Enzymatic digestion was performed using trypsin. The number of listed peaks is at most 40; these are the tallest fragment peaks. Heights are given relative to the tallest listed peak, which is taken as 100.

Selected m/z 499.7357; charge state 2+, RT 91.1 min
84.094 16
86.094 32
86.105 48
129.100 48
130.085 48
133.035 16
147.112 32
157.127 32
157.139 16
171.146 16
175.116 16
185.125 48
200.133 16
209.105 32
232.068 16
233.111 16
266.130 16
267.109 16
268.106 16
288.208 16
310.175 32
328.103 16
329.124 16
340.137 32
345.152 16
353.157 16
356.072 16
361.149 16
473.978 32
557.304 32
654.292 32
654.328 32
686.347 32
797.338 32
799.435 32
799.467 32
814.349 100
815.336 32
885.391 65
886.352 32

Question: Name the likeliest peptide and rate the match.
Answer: LAC[Carbamidomethyl]TNEYK
Posterior probability: 0.99

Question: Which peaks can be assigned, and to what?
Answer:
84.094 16 ?
86.094 32 L/I immonium
86.105 48 ?
129.100 48 y_1-H2O
130.085 48 y_1-NH3
133.035 16 ?
147.112 32 y_1
157.127 32 ?
157.139 16 a_2
171.146 16 ?
175.116 16 ?
185.125 48 b_2
200.133 16 ?
209.105 32 ?
232.068 16 ?
233.111 16 ?
266.130 16 ?
267.109 16 ?
268.106 16 ?
288.208 16 ?
310.175 32 y_2
328.103 16 ?
329.124 16 ?
340.137 32 ?
345.152 16 b_3
353.157 16 ?
356.072 16 ?
361.149 16 ?
473.978 32 ?
557.304 32 ?
654.292 32 y_5
654.328 32 ?
686.347 32 ?
797.338 32 y_6-NH3
799.435 32 ?
799.467 32 ?
814.349 100 y_6
815.336 32 ?
885.391 65 y_7
886.352 32 ?

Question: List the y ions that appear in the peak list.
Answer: y1, y2, y5, y6 and y7.

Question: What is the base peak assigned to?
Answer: m/z 814.349 = y_6; the last 6 residues (CTNEYK), charge 1+.

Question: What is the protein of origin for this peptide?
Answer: ATP synthase gamma chain (atpG, P56082, Helicobacter pylori), residues 108 to 115.